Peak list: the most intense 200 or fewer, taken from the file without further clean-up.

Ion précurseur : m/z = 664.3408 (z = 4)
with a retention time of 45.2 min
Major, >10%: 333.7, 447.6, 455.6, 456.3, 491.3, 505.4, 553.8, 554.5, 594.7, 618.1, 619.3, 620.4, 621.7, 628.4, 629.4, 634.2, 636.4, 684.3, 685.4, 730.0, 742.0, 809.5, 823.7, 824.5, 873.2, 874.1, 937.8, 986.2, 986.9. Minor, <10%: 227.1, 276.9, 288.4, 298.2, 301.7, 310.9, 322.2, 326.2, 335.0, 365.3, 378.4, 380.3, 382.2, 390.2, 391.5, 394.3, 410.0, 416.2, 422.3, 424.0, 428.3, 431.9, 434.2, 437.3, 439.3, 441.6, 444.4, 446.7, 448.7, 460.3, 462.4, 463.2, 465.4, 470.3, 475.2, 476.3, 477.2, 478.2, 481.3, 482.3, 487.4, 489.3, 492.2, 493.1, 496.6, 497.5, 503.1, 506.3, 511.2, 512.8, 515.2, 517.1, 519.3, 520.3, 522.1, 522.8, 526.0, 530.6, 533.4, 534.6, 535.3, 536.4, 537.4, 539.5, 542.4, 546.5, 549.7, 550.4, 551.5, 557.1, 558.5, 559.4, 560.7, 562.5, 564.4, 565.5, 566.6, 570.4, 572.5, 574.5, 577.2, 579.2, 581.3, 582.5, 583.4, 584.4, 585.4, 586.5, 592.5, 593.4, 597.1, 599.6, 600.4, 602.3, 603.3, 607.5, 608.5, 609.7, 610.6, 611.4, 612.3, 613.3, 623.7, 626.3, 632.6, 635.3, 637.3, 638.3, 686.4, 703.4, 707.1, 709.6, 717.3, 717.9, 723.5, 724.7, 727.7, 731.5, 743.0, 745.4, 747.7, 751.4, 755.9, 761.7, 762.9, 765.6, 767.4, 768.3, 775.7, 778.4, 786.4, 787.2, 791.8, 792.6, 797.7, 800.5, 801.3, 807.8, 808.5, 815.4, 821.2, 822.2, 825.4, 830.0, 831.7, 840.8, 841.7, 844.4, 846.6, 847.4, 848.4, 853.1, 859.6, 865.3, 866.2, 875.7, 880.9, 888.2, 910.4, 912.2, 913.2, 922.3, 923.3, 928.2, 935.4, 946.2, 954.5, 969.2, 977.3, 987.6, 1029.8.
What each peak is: y4 = 470.3 | y12++ = 742.0 | y13++ +Y = 823.7 | y14++ +V = 873.2 | y15++ +E = 937.8 | y16++ +P = 986.2 | b5 = 537.4 | b6 +M(ox) = 684.3 | b8 +PE = 910.4 | b8++ = 455.6 | b9++ +V = 505.4 | b5-NH3 = 520.3 | b6 isotope = 685.4
Matches: {"TLHQGM(ox)PEVYNFDFITM(ox)KPILK": "very high, 99%"}
Mods: oxidation on M6 and oxidation on M17 | Calculated mass: 2653.3284 Da | Error: +2.1 ppm | Bond coverage: 7 of 21 | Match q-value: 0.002 | Source protein: Phospholipase B-like 1 (PLBD1, Q6P4A8) | Protein's organism: Homo sapiens | Neutral mass: 2653.334 Da

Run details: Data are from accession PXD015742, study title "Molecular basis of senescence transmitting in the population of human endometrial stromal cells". The analysed material came from Homo sapiens. Recorded for this sample: strain: endometrial stromal cells from menstrual blood; material: conditioned medium (secretome); treatment: sublethal H2O2 oxidative stress (senescent); time: 7 days after oxidative stress; medium: serum-free DMEM/F12, 16 h conditioning. The enzyme used for digestion was trypsin. Recorded on LTQ Orbitrap Velos. Fragment masses are of low resolution, good to about 0.5 m/z.